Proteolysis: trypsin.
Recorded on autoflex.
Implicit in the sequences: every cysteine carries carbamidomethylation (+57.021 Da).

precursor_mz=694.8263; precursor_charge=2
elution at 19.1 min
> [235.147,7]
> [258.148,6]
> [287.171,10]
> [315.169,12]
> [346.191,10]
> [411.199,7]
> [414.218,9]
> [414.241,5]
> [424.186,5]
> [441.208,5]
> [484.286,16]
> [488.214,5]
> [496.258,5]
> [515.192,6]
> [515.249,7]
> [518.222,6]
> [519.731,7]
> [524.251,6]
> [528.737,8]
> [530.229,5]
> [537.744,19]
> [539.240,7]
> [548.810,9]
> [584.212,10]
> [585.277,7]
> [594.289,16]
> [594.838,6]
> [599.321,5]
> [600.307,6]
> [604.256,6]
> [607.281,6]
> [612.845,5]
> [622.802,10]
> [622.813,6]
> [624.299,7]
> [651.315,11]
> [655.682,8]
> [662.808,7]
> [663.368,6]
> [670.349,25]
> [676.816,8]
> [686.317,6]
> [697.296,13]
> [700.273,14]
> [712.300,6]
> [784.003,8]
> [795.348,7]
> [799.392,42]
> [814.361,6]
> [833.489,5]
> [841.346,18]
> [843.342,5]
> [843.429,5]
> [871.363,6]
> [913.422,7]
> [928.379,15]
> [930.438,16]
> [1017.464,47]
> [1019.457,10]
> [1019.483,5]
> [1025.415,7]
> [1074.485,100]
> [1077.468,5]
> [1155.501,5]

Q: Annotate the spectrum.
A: 484.286 = y4+ | 599.321 = y5+ +D | 670.349 = y6+ +A | 799.392 = y7+ +E | 930.438 = y8+ +M | 1017.464 = y9+ +S | 1074.485 = y10+ +G | 537.744 = y10++ | 594.289 = y11++ +I | 622.802 = y12++ +G | 651.315 = y13++ +G | 315.169 = b4+ | 1155.501 = b12+ | 913.422 = y8-NH3+ | 528.737 = y10-H2O++ | 585.277 = y11-H2O++ | 441.208 = b6-H2O+ | 287.171 = a4+ | 686.317 = precursor-NH3++

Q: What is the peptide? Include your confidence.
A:
#1 SGGIGSMEADHISK - high